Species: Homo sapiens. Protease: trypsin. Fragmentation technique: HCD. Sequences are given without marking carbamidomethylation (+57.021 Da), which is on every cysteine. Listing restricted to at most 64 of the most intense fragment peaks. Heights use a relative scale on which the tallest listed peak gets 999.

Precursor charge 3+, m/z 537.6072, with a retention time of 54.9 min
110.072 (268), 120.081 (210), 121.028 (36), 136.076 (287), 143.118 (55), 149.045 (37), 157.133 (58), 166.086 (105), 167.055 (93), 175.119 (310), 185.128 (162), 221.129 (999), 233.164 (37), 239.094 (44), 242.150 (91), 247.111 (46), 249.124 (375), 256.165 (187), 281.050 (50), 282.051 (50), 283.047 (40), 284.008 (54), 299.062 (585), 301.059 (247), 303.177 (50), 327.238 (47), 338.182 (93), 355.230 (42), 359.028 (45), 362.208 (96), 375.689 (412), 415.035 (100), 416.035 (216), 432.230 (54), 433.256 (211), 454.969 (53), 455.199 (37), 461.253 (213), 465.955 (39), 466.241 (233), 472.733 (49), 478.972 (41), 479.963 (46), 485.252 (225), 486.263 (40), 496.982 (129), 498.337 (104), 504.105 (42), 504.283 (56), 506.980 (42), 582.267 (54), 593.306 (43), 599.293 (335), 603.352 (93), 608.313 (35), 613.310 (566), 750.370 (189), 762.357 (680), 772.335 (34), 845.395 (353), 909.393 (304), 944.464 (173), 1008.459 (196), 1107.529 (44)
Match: TFIAAVVM[Oxidation]YNFYR (secure)
PTMs: oxidation on M8
Calculated monoisotopic mass: 1609.7963 Da
Bond coverage: 10 of 12
From protein: Fanconi anemia group M protein (FANCM, Q8IYD8)
Protein positions: 118-130
Species: Homo sapiens
Order not shown by the fragments: T1-F2
Fragment matches:
a2	221.129
y5	762.357
b2	249.124
y6-CH4SO	845.395
y4	599.293
y1	175.119
y6	909.393
immonium Y	136.076
y3	485.252
immonium F	120.081
y7	1008.459
internal-IAA	256.165
y7-CH4SO	944.464
internal-IA	185.128
b3	362.208
y2	338.182
b6	603.352
internal-AAV	242.150
internal-IA-CO	157.133
b5	504.283
y4-NH3	582.267
internal-VM[Oxidation]	247.111
y8	1107.529
y6^2+	455.199